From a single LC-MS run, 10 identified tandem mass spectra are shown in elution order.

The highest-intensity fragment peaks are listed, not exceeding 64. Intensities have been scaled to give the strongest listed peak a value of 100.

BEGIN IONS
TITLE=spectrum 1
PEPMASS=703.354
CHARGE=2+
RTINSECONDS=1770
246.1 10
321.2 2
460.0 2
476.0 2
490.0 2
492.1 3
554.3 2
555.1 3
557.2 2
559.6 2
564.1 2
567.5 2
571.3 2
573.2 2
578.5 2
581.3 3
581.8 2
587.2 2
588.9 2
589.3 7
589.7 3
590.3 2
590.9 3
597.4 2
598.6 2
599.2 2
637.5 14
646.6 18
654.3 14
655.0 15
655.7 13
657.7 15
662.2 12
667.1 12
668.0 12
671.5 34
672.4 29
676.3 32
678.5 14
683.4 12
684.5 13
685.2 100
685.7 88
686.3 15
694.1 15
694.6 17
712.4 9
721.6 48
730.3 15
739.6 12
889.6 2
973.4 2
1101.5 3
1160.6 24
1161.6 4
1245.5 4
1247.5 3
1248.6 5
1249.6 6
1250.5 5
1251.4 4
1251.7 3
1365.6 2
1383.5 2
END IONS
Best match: (tmtpro)-GAGGEPSGAGDAR
Conf.: 90%
Assigned peaks:
- 246.1: y2
- 676.3: b5
- 694.6: precursor-H2O^2
- 712.4: y8-H2O
- 730.3: y8
- 973.4: y11
- 1160.6: b11
- 1161.6: b11 13C

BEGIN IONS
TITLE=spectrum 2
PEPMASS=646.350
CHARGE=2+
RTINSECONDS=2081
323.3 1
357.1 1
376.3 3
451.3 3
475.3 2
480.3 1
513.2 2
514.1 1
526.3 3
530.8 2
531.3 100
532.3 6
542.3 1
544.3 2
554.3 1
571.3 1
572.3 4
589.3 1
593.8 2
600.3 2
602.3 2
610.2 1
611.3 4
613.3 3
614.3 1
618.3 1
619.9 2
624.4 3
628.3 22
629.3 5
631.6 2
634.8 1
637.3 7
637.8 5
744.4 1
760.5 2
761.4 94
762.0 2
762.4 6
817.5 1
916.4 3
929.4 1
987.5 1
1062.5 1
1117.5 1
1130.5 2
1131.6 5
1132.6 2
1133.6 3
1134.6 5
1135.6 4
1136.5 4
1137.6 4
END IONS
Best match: (tmtpro)-AVNGDPATSR
Conf.: 99%
Assigned peaks:
- 376.3: b1
- 475.3: b2
- 531.3: y5
- 532.3: y5 13C
- 572.3: b3-NH3
- 628.3: b4-H2O or y6-H2O
- 637.3: precursor-H2O^2
- 761.4: b5
- 916.4: y9

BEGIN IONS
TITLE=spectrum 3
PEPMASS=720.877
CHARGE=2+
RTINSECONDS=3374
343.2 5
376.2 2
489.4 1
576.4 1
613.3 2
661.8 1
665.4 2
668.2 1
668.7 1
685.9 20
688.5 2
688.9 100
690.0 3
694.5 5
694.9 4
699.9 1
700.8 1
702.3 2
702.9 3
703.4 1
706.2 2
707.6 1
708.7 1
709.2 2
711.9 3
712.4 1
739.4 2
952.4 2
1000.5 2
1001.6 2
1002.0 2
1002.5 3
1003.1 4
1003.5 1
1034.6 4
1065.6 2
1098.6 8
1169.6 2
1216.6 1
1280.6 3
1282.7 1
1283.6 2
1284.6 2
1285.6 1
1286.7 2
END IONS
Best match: (tmtpro)-ALSYPM(ox)DAPR
Conf.: 90%
Assigned peaks:
- 343.2: y3
- 711.9: precursor-H2O^2
- 739.4: b4
- 1065.6: y9
- 1098.6: b7
- 1169.6: b8

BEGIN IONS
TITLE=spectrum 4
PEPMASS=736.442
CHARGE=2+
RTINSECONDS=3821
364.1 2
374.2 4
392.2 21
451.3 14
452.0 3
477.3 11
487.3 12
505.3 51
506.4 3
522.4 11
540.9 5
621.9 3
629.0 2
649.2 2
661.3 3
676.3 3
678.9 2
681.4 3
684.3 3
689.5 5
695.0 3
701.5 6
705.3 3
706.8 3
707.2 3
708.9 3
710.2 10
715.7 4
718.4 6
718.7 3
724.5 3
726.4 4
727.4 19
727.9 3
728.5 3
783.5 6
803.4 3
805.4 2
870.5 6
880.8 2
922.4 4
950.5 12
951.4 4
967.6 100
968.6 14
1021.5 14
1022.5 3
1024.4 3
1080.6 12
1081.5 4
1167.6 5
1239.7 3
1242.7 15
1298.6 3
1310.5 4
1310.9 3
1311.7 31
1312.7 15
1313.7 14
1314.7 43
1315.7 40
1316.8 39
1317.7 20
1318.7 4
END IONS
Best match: (tmtpro)-SLPSGGFAK(tmtpro)
Conf.: 99%
Assigned peaks:
- 392.2: b1
- 451.3: y1
- 477.3: a2
- 487.3: b2-H2O
- 505.3: b2
- 506.4: b2 13C
- 522.4: y2
- 540.9: y8^2
- 689.5: b4
- 726.4: y4
- 727.4: precursor-H2O^2
- 783.5: y5
- 803.4: b6
- 870.5: y6
- 950.5: b7
- 951.4: b7 13C
- 967.6: y7
- 968.6: y7 13C
- 1021.5: b8
- 1022.5: b8 13C
- 1080.6: y8
- 1081.5: y8 13C

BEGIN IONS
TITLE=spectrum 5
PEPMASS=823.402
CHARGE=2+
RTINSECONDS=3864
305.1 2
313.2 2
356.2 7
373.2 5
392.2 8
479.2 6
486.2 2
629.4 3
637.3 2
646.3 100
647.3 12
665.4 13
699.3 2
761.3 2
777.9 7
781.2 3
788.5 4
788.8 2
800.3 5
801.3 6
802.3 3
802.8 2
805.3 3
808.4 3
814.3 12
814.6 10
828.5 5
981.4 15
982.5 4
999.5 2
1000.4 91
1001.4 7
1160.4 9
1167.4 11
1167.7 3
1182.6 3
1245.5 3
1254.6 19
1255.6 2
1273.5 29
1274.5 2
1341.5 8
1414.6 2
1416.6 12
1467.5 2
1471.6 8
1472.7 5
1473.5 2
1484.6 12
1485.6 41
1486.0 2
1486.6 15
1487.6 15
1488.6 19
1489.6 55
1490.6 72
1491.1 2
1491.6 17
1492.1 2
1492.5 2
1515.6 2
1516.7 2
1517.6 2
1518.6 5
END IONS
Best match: (tmtpro)-SSWYGDC(cam)LPTR
Conf.: 99%
Assigned peaks:
- 356.2: y3-NH3
- 373.2: y3
- 392.2: b1
- 479.2: b2
- 486.2: y4
- 629.4: y5-NH3
- 637.3: a3
- 646.3: y5
- 665.4: b3
- 761.3: y6
- 801.3: y7-NH3
- 802.3: y7-NH3 13C
- 814.3: precursor-H2O^2
- 828.5: b4
- 981.4: y8
- 1000.4: b6
- 1001.4: b6 13C
- 1160.4: b7
- 1167.4: y9
- 1245.5: a8
- 1254.6: y10
- 1273.5: b8
- 1274.5: b8 13C
- 1471.6: b10
- 1472.7: b10 13C

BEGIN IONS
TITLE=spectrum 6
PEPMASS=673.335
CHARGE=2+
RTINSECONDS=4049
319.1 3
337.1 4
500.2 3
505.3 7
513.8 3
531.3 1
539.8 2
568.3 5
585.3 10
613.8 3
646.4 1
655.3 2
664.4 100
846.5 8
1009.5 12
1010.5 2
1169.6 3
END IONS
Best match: (tmtpro)-IIDAEYC(cam)GT
Conf.: 99%
Assigned peaks:
- 319.1: y3-H2O
- 337.1: y3
- 500.2: y4
- 531.3: b2
- 646.4: b3
- 664.4: precursor-H2O^2
- 846.5: b5
- 1009.5: b6
- 1010.5: b6 13C
- 1169.6: b7

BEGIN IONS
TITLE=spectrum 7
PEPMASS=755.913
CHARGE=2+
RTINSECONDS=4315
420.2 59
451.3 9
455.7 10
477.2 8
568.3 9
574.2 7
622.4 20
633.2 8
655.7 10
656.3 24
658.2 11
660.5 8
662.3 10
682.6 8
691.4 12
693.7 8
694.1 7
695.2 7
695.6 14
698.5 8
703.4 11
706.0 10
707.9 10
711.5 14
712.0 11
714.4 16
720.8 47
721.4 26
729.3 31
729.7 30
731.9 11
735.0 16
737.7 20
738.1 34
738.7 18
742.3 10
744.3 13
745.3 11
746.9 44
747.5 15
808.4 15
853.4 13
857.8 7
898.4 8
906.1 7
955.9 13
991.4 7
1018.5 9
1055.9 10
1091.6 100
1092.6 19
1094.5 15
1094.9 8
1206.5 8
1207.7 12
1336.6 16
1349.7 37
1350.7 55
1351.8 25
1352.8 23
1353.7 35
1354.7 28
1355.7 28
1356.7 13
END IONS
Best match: (tmtpro)-DGGTFAGALIER
Conf.: 99%
Assigned peaks:
- 420.2: b1
- 477.2: b2
- 729.3: y7
- 746.9: precursor-H2O^2
- 853.4: b6
- 1091.6: y11
- 1092.6: y11 13C
- 1094.5: b9
- 1207.7: b10
- 1336.6: b11

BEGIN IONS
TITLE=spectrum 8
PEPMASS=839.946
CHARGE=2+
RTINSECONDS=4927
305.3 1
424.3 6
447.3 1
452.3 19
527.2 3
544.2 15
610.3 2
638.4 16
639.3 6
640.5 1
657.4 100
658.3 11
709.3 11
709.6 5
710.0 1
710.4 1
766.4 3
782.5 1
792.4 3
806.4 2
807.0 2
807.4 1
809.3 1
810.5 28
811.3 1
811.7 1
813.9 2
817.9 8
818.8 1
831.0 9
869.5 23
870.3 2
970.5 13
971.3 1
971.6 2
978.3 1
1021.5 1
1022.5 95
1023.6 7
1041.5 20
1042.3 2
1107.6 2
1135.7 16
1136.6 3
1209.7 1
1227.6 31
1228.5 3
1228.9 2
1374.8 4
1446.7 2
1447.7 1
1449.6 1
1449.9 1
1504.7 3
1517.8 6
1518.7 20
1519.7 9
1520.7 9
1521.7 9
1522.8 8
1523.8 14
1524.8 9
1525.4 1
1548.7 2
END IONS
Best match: (tmtpro)-FWATPDLPGSQR
Conf.: 99%
Assigned peaks:
- 424.3: a1
- 452.3: b1
- 527.2: y5-NH3
- 544.2: y5
- 610.3: a2
- 638.4: b2
- 657.4: y6
- 658.3: y6 13C
- 709.3: b3
- 792.4: b4-H2O
- 810.5: b4
- 831.0: precursor-H2O^2
- 869.5: y8
- 870.3: y8 13C
- 970.5: y9
- 1022.5: b6
- 1041.5: y10
- 1135.7: b7
- 1136.6: b7 13C
- 1227.6: y11
- 1228.5: y11 13C
- 1504.7: b11

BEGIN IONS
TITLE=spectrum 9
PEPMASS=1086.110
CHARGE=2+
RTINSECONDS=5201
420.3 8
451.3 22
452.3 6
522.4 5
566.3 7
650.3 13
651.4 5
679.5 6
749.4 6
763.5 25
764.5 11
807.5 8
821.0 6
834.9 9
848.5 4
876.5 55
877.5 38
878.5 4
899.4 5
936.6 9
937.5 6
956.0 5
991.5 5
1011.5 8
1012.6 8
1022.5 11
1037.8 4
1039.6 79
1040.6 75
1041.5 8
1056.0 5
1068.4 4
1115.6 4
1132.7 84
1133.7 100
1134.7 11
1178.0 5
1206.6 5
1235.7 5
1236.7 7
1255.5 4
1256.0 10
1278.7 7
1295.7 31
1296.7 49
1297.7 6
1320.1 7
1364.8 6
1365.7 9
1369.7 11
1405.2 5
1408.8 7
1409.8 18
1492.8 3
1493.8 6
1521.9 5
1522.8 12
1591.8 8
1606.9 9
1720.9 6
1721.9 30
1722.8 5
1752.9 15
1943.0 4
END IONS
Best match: (tmtpro)-DTELLYPVEQLDK(tmtpro)
Conf.: 99%
Assigned peaks:
- 420.3: b1
- 451.3: y1
- 452.3: y1 13C
- 566.3: y2
- 650.3: b3
- 651.4: b3 13C
- 679.5: y3
- 763.5: b4
- 764.5: b4 13C
- 807.5: y4
- 848.5: a5
- 876.5: b5
- 877.5: b5 13C
- 936.6: y5
- 937.5: y5 13C
- 1011.5: a6
- 1022.5: b6-NH3
- 1039.6: b6
- 1115.6: y7-NH3
- 1132.7: y7
- 1235.7: b8
- 1278.7: y8-NH3
- 1295.7: y8
- 1364.8: b9
- 1408.8: y9
- 1492.8: b10
- 1521.9: y10
- 1720.9: b12

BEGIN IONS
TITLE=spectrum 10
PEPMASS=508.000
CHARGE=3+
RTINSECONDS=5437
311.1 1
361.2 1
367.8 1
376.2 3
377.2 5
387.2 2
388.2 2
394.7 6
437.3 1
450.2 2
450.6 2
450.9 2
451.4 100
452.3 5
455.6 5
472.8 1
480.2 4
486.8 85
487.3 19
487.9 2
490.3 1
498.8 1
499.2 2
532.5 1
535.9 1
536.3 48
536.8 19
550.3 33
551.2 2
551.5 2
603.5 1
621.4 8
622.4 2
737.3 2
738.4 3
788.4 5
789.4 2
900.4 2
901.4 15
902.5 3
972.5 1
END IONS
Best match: (tmtpro)-LLADALAVK(tmtpro)
Conf.: 99%
Assigned peaks:
- 451.4: y1 or b6^2
- 486.8: b7^2
- 536.3: b8^2
- 550.3: y2
- 551.2: y2 13C
- 621.4: y3
- 622.4: y3 13C
- 788.4: b5
- 789.4: b5 13C
- 901.4: b6

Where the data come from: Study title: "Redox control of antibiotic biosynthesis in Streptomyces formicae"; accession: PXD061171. Organism: Streptomyces formicae. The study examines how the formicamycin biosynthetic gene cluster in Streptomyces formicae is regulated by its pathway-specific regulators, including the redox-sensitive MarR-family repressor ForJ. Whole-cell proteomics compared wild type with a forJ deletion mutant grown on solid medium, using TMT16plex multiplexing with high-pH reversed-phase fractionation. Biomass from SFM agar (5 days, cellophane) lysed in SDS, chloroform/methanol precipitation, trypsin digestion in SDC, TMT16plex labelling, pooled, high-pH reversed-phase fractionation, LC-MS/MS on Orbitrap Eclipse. The sample: material: whole-cell biomass; medium: SFM agar; time: 5 days growth. Digestion of the proteins employed trypsin. Instrument: Orbitrap Eclipse (fragmentation by CID). Fragments were measured at unit resolution, so match them within 0.5 m/z.